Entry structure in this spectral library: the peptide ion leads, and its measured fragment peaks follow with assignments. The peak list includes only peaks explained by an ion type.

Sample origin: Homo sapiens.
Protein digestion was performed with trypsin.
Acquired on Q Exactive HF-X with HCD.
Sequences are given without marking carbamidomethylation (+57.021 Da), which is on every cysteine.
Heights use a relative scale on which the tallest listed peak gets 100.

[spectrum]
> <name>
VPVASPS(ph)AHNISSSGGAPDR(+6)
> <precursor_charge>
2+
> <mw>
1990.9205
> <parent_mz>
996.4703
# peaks
• 268.166 8 int. PVA
• 355.201 5 int. PVAS
• 367.235 10 b4
• 393.221 7 y3
• 436.257 6 b5-H2O
• 454.268 11 b5
• 672.332 4 y14-H3PO4^2
• 720.849 17 y15-H3PO4^2
• 752.369 5 y8
• 764.357 9 y16-H3PO4^2
• 769.849 4 y15^2
• 839.400 17 y9
• 849.417 7 y18-H3PO4^2
• 897.947 21 y19-H3PO4^2
• 898.425 20 y18^2
• 937.944 4 y19-H2O^2
• 947.482 100 precursor-H3PO4^2
• 952.481 9 y10
• 987.462 6 precursor-H2O^2
• 1066.524 9 y11
• 1203.567 10 y12
• 1274.616 8 y13
• 1343.643 5 y14-H3PO4
• 1440.689 36 y15-H3PO4
• 1527.728 10 y16-H3PO4
• 1598.760 6 y17-H3PO4
• 1697.818 5 y18-H3PO4
Certainty: 99%

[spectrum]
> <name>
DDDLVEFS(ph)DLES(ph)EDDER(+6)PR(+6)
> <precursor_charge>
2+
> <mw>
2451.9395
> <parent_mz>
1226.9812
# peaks
• 278.193 55 y2
• 346.089 66 b3
• 440.313 27 y3
• 459.174 47 b4
• 558.242 28 b5
• 569.357 75 y4
• 620.305 26 y10-H3PO4^2
• 684.386 37 y5
• 687.285 21 b6
• 799.411 17 y6
• 997.480 26 y8-H3PO4
• 1018.410 20 b9-H3PO4
• 1062.966 28 y17-H3PO4^2
• 1095.463 18 y8
• 1126.514 23 y9-H3PO4
• 1178.002 100 precursor-H3PO4^2
• 1239.608 51 y10-H3PO4
Certainty: 99%